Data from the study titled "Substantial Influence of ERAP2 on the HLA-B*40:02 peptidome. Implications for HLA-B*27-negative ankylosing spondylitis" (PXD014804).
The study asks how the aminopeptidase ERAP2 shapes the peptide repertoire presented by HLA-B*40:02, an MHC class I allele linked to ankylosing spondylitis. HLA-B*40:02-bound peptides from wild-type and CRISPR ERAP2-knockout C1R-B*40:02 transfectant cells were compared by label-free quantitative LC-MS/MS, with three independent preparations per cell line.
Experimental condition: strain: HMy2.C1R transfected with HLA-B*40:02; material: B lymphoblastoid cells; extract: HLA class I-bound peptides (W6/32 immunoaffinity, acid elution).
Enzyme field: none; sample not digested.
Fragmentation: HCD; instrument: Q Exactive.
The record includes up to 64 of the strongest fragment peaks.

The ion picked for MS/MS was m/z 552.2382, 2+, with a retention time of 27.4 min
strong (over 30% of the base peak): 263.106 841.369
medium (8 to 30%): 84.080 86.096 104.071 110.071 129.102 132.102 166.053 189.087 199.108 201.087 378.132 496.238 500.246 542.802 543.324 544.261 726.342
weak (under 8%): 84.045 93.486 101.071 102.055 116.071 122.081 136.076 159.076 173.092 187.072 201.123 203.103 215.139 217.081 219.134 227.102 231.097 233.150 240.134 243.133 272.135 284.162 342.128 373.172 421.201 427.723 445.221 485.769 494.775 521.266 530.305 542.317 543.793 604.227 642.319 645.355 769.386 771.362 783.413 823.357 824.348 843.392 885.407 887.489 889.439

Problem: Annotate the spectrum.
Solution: 166.053 [y1]; 263.106 [y2]; 378.132 [y3]; 604.227 [y5]; 272.135 [b2]; 500.246 [b4]; 726.342 [b6]; 841.369 [b7]; 199.108 [y2-CH4SO]; 823.357 [b7-H2O]; 824.348 [b7-NH3]; 227.102 [internal EP]; 342.128 [internal PED]; 84.045 [imm(E-H2O)]; 102.055 [imm(E)]

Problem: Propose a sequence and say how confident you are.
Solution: RDVEPEDPM(ox)
Estimated probability: 0.99

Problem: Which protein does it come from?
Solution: Myeloid leukemia factor 2 (MLF2, Q15773), residues 6 to 14.

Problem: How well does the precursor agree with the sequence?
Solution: Theory gives m/z 552.2373; the error is then +1.6 ppm.